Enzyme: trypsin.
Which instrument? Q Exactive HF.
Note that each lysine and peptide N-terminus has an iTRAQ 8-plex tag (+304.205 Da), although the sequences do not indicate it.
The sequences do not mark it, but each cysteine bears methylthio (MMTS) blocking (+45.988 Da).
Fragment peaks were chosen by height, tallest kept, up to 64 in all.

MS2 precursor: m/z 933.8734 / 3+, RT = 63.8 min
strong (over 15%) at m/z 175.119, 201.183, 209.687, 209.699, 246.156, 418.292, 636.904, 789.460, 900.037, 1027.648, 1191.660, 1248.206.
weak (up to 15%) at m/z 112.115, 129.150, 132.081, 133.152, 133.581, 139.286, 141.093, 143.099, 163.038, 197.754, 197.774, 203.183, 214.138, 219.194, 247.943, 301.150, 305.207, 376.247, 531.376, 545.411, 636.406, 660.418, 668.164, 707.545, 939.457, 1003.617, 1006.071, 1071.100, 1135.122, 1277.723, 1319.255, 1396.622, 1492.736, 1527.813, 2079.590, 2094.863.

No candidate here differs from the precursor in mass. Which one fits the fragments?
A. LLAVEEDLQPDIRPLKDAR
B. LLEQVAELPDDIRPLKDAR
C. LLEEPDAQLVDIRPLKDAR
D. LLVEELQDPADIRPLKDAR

C

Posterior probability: 0.99
Annotation: 175.119 (y1) | 246.156 (y2) | 418.292 (b1) | 531.376 (b2) | 636.904 (y8^2) | 660.418 (b3) | 789.460 (b4) | 900.037 (y13^2) | 1003.617 (y6) | 1006.071 (y15^2) | 1135.122 (y17^2) | 1191.660 (y18^2) | 1277.723 (b17^2) | 1527.813 (b11)